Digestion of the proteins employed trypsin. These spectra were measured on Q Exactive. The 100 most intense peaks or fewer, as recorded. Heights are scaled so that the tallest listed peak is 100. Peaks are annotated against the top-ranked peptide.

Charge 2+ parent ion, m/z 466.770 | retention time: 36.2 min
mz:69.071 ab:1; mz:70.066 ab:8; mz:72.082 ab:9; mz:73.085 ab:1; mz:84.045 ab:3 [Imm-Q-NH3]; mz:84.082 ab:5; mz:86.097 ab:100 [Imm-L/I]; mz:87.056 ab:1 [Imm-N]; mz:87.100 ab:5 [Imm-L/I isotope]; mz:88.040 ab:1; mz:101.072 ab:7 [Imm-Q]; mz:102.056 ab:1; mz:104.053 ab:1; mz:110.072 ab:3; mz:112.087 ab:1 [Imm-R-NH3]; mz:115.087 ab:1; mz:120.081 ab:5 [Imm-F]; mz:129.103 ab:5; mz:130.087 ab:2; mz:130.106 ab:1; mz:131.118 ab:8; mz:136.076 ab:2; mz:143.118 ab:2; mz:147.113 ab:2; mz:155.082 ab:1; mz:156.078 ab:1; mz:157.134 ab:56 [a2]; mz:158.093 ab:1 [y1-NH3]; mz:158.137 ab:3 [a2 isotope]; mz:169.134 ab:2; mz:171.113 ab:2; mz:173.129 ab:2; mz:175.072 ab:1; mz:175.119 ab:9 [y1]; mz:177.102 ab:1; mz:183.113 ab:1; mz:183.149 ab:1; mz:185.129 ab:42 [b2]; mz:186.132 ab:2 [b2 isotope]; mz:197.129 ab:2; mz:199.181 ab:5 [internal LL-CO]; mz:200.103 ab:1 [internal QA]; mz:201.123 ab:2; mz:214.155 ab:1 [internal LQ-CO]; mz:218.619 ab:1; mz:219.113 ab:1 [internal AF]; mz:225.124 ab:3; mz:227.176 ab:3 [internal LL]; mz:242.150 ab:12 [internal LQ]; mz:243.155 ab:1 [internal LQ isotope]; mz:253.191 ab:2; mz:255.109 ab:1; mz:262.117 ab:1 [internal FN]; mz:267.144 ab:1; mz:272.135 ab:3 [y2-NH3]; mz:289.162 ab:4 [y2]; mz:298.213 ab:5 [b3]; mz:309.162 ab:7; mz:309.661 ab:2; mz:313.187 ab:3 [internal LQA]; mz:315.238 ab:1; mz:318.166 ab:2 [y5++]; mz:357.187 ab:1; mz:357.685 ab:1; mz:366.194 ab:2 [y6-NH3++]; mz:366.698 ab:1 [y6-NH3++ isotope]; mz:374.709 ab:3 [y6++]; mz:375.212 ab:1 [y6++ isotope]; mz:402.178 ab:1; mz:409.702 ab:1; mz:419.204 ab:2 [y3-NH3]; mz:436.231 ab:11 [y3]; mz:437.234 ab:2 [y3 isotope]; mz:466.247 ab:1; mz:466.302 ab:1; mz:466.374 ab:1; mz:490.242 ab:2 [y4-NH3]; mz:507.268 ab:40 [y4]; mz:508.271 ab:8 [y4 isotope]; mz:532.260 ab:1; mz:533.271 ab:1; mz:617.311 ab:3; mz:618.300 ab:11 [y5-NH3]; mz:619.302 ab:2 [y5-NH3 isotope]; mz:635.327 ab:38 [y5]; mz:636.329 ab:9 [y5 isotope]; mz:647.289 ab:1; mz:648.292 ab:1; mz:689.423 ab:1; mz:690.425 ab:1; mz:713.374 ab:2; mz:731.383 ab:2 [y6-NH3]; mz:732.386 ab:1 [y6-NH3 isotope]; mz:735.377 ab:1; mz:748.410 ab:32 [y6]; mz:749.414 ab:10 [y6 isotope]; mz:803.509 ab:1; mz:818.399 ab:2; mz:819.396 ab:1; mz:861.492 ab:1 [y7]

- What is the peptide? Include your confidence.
  ALLQAFNR (prob. 99%)

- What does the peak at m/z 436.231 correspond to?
  The peak at m/z 436.231 is the ion y3, which here means the last 3 residues (FNR), charge 1+.

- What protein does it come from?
  ATP-dependent dethiobiotin synthetase BioD (bioD, A0A6L9JMN2), residues 22 to 29.